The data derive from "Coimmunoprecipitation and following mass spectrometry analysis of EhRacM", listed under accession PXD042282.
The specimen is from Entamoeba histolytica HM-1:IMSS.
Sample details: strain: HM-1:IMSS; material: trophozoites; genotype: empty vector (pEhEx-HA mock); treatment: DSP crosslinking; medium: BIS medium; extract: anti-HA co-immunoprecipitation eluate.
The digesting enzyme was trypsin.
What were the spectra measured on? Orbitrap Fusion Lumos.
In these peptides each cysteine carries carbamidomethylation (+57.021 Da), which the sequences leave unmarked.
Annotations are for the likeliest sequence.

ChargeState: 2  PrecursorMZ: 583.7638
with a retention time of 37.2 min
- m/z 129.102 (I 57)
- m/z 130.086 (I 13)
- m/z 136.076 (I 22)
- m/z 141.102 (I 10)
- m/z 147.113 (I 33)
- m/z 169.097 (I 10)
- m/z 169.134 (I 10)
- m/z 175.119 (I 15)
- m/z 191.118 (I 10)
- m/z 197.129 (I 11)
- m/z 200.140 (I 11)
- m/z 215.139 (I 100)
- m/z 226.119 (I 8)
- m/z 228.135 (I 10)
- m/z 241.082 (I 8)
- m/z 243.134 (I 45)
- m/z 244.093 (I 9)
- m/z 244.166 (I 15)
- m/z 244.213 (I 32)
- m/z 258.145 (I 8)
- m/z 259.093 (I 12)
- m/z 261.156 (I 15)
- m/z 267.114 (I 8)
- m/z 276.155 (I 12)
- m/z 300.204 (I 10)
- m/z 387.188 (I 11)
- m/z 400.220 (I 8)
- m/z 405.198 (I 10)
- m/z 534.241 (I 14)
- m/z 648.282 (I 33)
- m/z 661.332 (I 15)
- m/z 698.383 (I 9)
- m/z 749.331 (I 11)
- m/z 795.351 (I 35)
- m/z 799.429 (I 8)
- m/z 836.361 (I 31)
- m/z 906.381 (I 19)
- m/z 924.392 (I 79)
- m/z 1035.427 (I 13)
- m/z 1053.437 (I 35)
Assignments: 129.10 is y1-18; 130.09 is y1-17; 147.11 is y1; 215.14 is a2; 241.08 is int. EE-18; 243.13 is b2; 244.09 is int. NE; 258.15 is y2-18; 259.09 is int. EE; 276.16 is y2; 387.19 is y3-18; 405.20 is y3; 534.24 is y4; 648.28 is y5; 795.35 is y6; 906.38 is y7-18; 924.39 is y7; 1035.43 is y8-18; 1053.44 is y8
First choice: LEEFNEEEK
Est. probability: 99%
Also possible: none close
Modified residues: none | Formula: C50H75N11O21 | Monoisotopic mass: 1165.5139 Da | Precursor error: -0.7 ppm | Share of listed intensity explained: 66% | Cleavages seen: 8 of 8 | Protein's organism: Entamoeba histolytica